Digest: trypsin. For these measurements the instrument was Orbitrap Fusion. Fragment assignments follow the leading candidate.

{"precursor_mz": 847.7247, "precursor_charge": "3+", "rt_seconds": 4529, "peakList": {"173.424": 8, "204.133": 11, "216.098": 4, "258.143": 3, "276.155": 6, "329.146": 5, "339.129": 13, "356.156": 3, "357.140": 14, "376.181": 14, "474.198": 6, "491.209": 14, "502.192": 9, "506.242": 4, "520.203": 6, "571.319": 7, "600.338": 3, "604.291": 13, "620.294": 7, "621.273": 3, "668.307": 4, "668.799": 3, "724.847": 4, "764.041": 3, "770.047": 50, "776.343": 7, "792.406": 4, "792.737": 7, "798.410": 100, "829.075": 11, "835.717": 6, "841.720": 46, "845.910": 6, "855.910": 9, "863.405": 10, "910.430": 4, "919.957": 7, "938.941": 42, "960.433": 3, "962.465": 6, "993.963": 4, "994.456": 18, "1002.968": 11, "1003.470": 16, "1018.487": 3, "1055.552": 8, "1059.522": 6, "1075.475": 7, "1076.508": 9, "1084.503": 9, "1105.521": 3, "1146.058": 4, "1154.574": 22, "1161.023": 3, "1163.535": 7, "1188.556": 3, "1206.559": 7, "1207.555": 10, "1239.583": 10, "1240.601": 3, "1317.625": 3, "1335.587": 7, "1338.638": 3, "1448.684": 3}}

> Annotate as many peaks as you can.
- precursor-H2O^3, 841.720
- y18^2, 938.941
- y19-NH3^2, 994.456
- y19^2 isotope, 1003.470
- b4-NH3, 357.140
- y4, 376.181
- y5, 491.209
- y6, 604.291
- y19^2, 1002.968
- y2, 204.133
- b11 isotope, 1207.555
- y20^2, 1084.503
- b11, 1206.559
- b10-H2O, 1075.475
- y22^2, 1163.535
- y8, 776.343
- y16^2, 845.910
- b5-NH3, 520.203
- y19-H2O^2, 993.963
- y13^2, 668.307
- y17^2, 910.430
- y14^2, 724.847
- b2, 216.098
- y14, 1448.684
- y11, 1105.521
- b4-H2O, 356.156
- b18-H2O^2, 960.433
- b11-H2O, 1188.556
- y10, 1018.487

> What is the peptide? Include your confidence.
QSGTYQGEEILETSNKGDIN(deam)GDGK - high, 99%